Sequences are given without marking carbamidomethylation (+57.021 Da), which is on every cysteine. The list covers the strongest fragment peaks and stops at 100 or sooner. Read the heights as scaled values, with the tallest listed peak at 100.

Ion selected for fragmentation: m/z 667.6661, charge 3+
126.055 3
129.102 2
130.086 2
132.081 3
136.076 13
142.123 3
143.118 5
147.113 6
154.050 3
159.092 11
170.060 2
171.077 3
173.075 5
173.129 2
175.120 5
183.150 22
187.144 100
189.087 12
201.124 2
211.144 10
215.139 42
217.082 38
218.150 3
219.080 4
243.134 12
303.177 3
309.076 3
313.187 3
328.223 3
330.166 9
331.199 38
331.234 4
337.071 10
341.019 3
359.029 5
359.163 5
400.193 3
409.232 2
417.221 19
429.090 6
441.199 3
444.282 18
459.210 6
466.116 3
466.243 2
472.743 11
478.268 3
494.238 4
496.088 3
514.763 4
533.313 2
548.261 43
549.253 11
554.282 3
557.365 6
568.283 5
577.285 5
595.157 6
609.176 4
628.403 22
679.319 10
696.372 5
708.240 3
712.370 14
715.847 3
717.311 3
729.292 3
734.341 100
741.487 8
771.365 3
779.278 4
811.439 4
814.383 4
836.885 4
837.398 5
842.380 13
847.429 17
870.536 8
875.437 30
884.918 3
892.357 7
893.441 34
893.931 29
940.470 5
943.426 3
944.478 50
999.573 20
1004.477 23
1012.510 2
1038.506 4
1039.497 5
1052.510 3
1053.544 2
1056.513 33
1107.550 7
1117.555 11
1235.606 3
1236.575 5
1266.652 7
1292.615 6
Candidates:
  TLLDQHGQYPIWMNQR via the M+1 peak, probability 0.90
Mods: none | Backbone bonds with an ion: 12 of 15 | Protein match: Protein LLP homolog (LLPH, Q9BRT6) | Protein positions: 85-100 | Species: Homo sapiens | Neutral mass: 1999.976 Da (M+1 peak) | Order not shown by the fragments: T1-L2, D4-H6
Peak labels: 734.341 is y5+ | 187.144 is a2+ | 944.478 is y7+ | 548.261 is y4+ | 215.139 is b2+ | 893.441 is b8+ | 1056.513 is b9+ | 875.437 is b8-H2O+ | 183.150 is int PI-CO | 417.221 is y3+ | 847.429 is y6+ | 136.076 is immonium Y | 472.743 is y7++ | 159.092 is immonium W | 211.144 is int PI | 1266.652 is b11+ | 1107.550 is y8+ | 1292.615 is y10+ | 175.120 is y1+ | 359.163 is y5-NH3++ | 577.285 is b10++ | 1039.497 is b9-NH3+ | 568.283 is b10-H2O++ | 494.238 is int LDQH | 1038.506 is b9-H2O+ | 836.885 is y13++ | 303.177 is y2+ | 400.193 is y3-NH3+ | 328.223 is b3+ | 717.311 is y5-NH3+ | 884.918 is y14-NH3++ | 1235.606 is y9+ | 554.282 is y8++

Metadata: Taxon: Homo sapiens. Peptides were generated by digestion with trypsin. The technique used to fragment the peptides was HCD.